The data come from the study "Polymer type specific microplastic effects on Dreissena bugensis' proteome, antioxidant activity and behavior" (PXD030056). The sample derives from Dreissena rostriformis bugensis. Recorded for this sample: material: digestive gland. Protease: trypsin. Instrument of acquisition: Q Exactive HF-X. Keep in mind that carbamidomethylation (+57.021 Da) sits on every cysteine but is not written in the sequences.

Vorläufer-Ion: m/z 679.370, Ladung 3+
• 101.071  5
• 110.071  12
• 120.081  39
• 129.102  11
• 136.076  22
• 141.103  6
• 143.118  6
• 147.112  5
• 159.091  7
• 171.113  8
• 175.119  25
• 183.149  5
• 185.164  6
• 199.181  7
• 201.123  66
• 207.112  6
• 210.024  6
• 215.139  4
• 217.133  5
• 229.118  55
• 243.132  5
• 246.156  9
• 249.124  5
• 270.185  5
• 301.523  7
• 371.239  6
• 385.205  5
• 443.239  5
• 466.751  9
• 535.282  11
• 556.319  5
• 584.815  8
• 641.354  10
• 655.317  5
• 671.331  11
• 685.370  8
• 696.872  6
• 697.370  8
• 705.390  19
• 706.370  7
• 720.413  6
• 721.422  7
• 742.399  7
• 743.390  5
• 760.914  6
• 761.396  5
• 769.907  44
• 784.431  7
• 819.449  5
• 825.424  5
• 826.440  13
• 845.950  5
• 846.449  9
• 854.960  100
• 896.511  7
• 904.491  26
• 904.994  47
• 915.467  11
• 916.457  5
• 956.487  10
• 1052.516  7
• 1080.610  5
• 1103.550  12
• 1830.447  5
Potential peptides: no peptide assigned
Precursor neutral mass: 2035.088 Da